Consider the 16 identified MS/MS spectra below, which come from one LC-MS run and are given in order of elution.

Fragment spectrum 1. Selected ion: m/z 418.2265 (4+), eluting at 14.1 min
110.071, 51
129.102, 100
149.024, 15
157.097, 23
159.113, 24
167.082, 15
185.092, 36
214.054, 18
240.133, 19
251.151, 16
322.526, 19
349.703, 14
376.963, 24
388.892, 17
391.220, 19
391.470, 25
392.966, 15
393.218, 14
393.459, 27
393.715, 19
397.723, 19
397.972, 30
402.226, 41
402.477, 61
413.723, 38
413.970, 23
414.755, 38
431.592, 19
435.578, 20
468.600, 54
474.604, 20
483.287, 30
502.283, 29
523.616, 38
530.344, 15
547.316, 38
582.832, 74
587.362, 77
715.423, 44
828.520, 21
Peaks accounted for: 530.344 y5; 587.362 y6; 715.423 y7; 414.755 y8++; 483.287 y9++; 322.526 y9+++; 547.316 y11++; 582.832 y12++; 388.892 y12+++; 431.592 y13+++; 474.604 y14+++; 523.616 y15+++; 392.966 y15++++; 349.703 y7-NH3++; 185.092 b2-CH4SO; 402.226 precursor-CH4SO++++; 413.723 precursor-H2O++++; 413.970 precursor-NH3++++; 251.151 internal-HL; 110.071 Imm-H; 393.218 y15++++ isotope; 402.477 precursor-CH4SO++++ isotope
First choice: TM[Oxidation]EKAGAHLQGGAKRV [very strong, 99%]
Mass error: +2.3 ppm

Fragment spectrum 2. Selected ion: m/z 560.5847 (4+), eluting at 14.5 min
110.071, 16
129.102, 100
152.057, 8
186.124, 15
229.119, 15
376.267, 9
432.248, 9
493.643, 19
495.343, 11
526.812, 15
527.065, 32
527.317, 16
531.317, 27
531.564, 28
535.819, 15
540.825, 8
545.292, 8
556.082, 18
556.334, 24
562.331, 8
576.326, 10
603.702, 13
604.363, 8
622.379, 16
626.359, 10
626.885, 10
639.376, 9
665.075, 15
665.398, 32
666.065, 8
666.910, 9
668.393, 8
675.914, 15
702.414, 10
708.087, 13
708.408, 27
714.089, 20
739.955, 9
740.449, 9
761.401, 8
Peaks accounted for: 432.248 y4; 531.317 y5; 761.401 y7; 495.343 b4; 376.267 b6++; 562.331 b9++; 675.914 b11++; 739.955 b12++; 493.643 b12+++; 527.317 b13+++; 622.379 b16+++; 665.075 b17+++; 708.087 b18+++; 229.119 y2-H2O; 666.910 b11-H2O++; 556.082 precursor-H2O++++; 556.334 precursor-NH3++++
First choice: RLPKKKENEKVKTEVGKEV [very strong, 99%]
Mass error: +1.7 ppm

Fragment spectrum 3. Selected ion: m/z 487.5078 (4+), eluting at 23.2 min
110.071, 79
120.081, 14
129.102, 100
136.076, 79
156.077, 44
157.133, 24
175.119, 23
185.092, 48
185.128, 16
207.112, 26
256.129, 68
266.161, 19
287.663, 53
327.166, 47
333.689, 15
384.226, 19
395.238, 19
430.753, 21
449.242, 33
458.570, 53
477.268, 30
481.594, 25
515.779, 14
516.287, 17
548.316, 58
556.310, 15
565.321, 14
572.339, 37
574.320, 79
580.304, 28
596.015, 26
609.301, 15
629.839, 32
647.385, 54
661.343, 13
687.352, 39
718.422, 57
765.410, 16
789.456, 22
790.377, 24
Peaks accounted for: 477.268 y5; 574.320 y6; 287.663 y6++; 266.161 b2; 765.410 b6; 515.779 b8++; 580.304 b9++; 629.839 b10++; 687.352 b11++; 458.570 b11+++; 556.310 y6-H2O; 256.129 internal-PGT; 384.226 internal-PGTK; 110.071 Imm-H
First choice: HKELWAHKEVDPGTKTA [strong, 90%]
Mass error: +0.6 ppm

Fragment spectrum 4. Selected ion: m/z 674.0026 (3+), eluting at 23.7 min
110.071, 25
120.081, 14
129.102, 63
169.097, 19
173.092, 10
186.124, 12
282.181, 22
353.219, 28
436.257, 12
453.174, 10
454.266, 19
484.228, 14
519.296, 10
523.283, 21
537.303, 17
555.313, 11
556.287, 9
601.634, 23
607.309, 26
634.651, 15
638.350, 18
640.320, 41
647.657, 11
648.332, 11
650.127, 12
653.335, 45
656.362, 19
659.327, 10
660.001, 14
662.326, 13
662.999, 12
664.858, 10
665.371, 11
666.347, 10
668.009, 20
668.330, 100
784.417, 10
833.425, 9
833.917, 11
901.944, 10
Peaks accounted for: 638.350 y5; 784.417 y12++; 607.309 y14+++; 453.174 b4; 484.228 b8++; 833.917 b13++; 833.425 y13-NH3++; 901.944 y14-NH3++; 173.092 a2; 668.009 precursor-H2O+++; 668.330 precursor-NH3+++; 110.071 Imm-H
First choice: AEHDRMARQWTKRYAT [strong, 90%]
Mass error: +0.1 ppm

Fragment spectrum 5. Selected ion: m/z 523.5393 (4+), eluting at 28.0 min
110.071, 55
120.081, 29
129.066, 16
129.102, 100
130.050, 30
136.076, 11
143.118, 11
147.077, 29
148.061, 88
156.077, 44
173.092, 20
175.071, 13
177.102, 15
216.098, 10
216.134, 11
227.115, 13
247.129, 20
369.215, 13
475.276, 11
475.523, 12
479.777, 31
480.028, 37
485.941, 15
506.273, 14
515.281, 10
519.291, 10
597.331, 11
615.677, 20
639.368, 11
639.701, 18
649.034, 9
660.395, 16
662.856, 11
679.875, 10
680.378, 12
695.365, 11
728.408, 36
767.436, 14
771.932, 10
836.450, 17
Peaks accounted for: 148.061 y1; 247.129 y2; 660.395 y6; 662.856 y11++; 639.701 y16+++; 175.071 b2; 767.436 b7; 615.677 b16+++; 130.050 y1-H2O; 147.077 a2; 216.134 internal-SK; 110.071 Imm-H; 120.081 Imm-F
First choice: SSKLLTHHKDHFTKLAVE [strong, 90%]
Mass error: +0.4 ppm

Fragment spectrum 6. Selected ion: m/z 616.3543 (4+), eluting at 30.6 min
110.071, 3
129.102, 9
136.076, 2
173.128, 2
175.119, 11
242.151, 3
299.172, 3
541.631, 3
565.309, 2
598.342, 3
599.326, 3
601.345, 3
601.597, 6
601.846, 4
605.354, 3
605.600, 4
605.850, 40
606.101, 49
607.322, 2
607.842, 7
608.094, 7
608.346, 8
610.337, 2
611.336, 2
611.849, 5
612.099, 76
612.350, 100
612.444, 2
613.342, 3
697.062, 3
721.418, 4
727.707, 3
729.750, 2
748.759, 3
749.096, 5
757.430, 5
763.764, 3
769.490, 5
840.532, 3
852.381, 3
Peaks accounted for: 175.119 y1; 769.490 y7; 840.532 y8; 721.418 y19+++; 541.631 b14+++; 565.309 b15+++; 729.750 b20+++; 611.849 precursor-H2O++++; 612.099 precursor-NH3++++; 299.172 internal-QVA; 110.071 Imm-H; 136.076 Imm-Y; 612.350 precursor-NH3++++ isotope
First choice: SGRSAHQVARYRPRAPIIAVTR [strong, 90%]
Mass error: -0.4 ppm

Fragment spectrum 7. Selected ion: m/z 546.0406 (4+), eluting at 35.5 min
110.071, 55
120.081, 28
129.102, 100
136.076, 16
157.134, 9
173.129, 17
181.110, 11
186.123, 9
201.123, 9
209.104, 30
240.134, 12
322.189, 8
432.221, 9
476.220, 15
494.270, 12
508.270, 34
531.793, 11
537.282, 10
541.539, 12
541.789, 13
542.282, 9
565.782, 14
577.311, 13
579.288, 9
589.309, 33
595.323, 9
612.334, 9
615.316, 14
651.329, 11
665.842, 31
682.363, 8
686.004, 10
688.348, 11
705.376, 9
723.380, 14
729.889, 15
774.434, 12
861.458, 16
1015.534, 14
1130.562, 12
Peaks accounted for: 589.309 y4; 774.434 y6; 861.458 y7; 1015.534 y9; 508.270 y9++; 1130.562 y10; 565.782 y10++; 615.316 y11++; 665.842 y12++; 729.889 y13++; 209.104 b2; 322.189 b3; 494.270 b5; 595.323 b6; 723.380 b7; 577.311 b6-H2O; 705.376 b7-H2O; 181.110 a2; 541.539 precursor-H2O++++; 541.789 precursor-NH3++++; 173.129 internal-TV-CO; 186.123 internal-GK; 201.123 internal-TV; 110.071 Imm-H
First choice: HAITATQKTVDGPSGKLWRD [very strong, 99%]
Mass error: -0.2 ppm

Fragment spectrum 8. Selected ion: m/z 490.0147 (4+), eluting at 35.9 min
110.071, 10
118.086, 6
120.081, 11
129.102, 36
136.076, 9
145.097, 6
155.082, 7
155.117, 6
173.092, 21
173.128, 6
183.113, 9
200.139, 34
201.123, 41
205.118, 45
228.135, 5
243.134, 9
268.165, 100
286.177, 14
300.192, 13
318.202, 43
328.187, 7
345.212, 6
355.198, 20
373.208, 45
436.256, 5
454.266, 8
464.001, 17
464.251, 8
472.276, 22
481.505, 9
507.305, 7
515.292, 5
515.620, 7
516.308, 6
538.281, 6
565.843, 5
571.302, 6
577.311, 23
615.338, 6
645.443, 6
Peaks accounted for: 118.086 y1; 516.308 y9++; 565.843 y10++; 515.292 y13+++; 577.311 y15+++; 228.135 b2; 571.302 b15+++; 300.192 y3-NH3; 507.305 y9-H2O++; 200.139 a2; 110.071 Imm-H; 120.081 Imm-F
First choice: NLGEHEFVEEKTKVAKV [strong, 90%]
Mass error: -1.0 ppm

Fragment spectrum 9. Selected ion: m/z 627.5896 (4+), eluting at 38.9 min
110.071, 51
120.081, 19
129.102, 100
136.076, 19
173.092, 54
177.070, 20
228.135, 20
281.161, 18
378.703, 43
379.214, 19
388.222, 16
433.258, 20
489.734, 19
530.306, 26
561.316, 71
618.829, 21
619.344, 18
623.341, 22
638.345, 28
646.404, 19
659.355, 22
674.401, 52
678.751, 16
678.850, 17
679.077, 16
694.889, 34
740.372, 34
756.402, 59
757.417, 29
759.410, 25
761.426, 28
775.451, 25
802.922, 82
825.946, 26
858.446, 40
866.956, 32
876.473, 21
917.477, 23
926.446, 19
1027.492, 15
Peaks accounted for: 638.345 y10++; 694.889 y11++; 759.410 y12++; 802.922 y13++; 866.956 y14++; 917.477 y15++; 433.258 b3; 561.316 b4; 281.161 b4++; 674.401 b5; 775.451 b6; 858.446 y14-NH3++; 646.404 a5; 623.341 precursor-NH3++++; 110.071 Imm-H; 136.076 Imm-Y
First choice: RYLQLTQSELSSYHRKEKQL [strong, 90%]
Mass error: +0.0 ppm

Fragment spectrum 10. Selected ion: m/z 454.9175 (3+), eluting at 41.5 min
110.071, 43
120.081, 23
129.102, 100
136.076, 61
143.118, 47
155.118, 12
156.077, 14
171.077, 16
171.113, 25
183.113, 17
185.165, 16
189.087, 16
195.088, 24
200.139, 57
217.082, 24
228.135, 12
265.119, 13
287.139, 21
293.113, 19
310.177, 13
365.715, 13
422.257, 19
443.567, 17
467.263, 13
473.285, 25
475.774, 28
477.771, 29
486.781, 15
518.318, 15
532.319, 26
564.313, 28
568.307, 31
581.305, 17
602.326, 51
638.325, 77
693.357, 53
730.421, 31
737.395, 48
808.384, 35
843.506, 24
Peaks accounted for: 473.285 y4; 602.326 y5; 730.421 y6; 365.715 y6++; 843.506 y7; 422.257 y7++; 486.781 y8++; 568.307 y9++; 228.135 b2; 477.771 y8-H2O++; 200.139 a2; 136.076 Imm-Y
First choice: NLYELKEGRQI [very strong, 99%]
Mass error: +0.3 ppm

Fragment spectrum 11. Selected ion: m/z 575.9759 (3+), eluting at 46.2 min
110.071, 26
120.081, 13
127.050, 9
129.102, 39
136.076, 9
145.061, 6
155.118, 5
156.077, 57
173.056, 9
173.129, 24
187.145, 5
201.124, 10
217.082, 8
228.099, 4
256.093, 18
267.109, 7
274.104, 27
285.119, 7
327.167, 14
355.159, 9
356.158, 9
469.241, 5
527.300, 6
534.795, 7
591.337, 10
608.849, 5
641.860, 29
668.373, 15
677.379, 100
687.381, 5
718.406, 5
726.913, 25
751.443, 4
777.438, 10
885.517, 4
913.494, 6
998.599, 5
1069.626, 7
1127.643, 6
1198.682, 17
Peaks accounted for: 156.077 y1; 285.119 y2; 356.158 y3; 469.241 y4; 534.795 y9++; 591.337 y10++; 641.860 y11++; 677.379 y12++; 726.913 y13++; 777.438 y14++; 173.056 b2; 274.104 b3; 267.109 y2-H2O; 668.373 y12-H2O++; 718.406 y13-NH3++; 256.093 b3-H2O; 355.159 b4-H2O; 145.061 a2; 173.129 internal-TV-CO; 201.124 internal-TV; 217.082 internal-DT; 110.071 Imm-H
First choice: GDTVATLSERVKLAEH [very strong, 99%]
Mass error: +0.1 ppm

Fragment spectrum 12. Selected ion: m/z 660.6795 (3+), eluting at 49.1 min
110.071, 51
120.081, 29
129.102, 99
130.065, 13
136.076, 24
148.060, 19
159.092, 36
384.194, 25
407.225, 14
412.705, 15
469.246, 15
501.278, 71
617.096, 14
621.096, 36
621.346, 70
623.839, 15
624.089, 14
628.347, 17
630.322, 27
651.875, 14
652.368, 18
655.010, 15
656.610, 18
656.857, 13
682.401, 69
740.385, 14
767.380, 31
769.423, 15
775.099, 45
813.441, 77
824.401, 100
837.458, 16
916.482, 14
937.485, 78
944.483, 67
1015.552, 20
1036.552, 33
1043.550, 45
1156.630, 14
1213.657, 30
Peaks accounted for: 501.278 y4; 630.322 y5; 767.380 y6; 384.194 y6++; 824.401 y7; 412.705 y7++; 937.485 y8; 469.246 y8++; 1036.552 y9; 682.401 b6; 813.441 b7; 407.225 b7++; 944.483 b8; 1043.550 b9; 1156.630 b10; 1213.657 b11; 740.385 b13++; 916.482 a8; 1015.552 a9; 655.010 precursor-NH3+++; 110.071 Imm-H
First choice: RLINANMMVLGHEPRQT [very strong, 99%]
Mass error: -1.3 ppm

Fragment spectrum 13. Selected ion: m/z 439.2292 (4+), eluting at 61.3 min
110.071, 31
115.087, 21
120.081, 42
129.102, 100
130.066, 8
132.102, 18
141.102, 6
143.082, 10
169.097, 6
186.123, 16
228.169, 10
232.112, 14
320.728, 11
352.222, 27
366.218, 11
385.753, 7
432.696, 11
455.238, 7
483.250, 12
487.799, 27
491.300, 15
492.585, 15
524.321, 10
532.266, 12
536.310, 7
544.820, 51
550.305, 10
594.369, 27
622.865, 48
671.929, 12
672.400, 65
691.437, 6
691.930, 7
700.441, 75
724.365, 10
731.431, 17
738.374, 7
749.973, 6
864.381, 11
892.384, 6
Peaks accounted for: 132.102 y1; 724.365 y5; 594.369 b6; 731.431 b7; 366.218 b7++; 738.374 b13++; 492.585 b13+++; 110.071 Imm-H; 120.081 Imm-F
First choice: LGRVPAHPDSRCWFL [strong, 90%]
Mass error: -0.3 ppm

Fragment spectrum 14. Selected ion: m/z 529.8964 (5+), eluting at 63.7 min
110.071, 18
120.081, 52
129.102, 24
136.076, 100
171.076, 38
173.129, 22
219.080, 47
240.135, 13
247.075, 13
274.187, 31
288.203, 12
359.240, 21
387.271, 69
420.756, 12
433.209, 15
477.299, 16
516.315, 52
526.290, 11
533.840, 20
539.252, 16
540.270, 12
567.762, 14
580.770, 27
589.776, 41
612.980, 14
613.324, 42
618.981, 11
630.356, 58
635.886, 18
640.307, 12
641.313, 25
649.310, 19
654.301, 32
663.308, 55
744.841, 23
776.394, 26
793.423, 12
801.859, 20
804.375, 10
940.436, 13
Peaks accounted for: 359.240 y3; 420.756 y7++; 477.299 y8++; 533.840 y9++; 635.886 y11++; 539.252 b5; 173.129 a2; 526.290 precursor-H2O^5; 110.071 Imm-H; 120.081 Imm-F
First choice: SLSHNPEQKGVPTGFILPIRDIRA [strong, 90%]
Mass error: +0.3 ppm
Probably co-isolated: DMEKIWHHTFYNELRV, charge 4, m/z 530.26; its peaks: 247.075 b2; 274.187 y2; 387.271 y3; 516.315 y4; 630.356 y5; 793.423 y6; 940.436 b7

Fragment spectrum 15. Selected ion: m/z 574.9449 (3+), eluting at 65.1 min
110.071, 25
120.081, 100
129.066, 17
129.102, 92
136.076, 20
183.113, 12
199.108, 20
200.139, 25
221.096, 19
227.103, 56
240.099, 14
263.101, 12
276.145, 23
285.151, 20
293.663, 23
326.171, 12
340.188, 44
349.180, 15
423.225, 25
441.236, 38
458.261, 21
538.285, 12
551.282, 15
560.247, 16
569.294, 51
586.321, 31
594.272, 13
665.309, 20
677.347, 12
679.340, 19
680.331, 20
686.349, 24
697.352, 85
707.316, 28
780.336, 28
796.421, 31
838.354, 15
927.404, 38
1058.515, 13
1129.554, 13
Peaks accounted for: 221.096 y2; 594.272 y5; 665.309 y6; 780.336 y7; 927.404 y8; 227.103 b2; 340.188 b3; 441.236 b4; 569.294 b5; 697.352 b6; 796.421 b7; 1058.515 b9; 1129.554 b10; 686.349 b12++; 423.225 b4-H2O; 551.282 b5-H2O; 679.340 b6-H2O; 680.331 b6-NH3; 677.347 b12-H2O++; 199.108 a2; 200.139 internal-AK; 263.101 internal-FD; 120.081 Imm-F
First choice: PELTQQVFDAKNMMA [very strong, 99%]
Mass error: +0.7 ppm

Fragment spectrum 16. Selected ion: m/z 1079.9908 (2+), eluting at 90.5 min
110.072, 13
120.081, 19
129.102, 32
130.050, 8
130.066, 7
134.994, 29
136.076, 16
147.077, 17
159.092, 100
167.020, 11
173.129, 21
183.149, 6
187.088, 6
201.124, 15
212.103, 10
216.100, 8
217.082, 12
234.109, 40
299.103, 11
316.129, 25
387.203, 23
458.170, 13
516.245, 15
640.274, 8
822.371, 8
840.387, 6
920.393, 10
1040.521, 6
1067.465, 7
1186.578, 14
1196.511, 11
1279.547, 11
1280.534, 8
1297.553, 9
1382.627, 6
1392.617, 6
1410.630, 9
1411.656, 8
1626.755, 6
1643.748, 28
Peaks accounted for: 147.077 y1; 234.109 y2; 1186.578 y10; 1643.748 y14; 822.371 y14++; 201.124 b2; 387.203 b3; 516.245 b4; 130.050 y1-NH3; 216.100 y2-H2O; 217.082 y2-NH3; 173.129 a2; 212.103 internal-PN; 316.129 internal-WE; 458.170 internal-PNMD; 110.072 Imm-H; 120.081 Imm-F; 159.092 Imm-W
First choice: SLWEPNMDPDHLFETISQ [strong, 90%]
Mass error: -0.3 ppm

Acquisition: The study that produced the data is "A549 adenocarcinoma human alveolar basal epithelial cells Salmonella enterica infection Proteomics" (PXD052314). The study's record names Escherichia coli and Homo sapiens. Sample conditions: strain: A549; material: cells. Protease digestion: not performed. The instrument in this experiment was Orbitrap Exploris 480; ions were fragmented by HCD.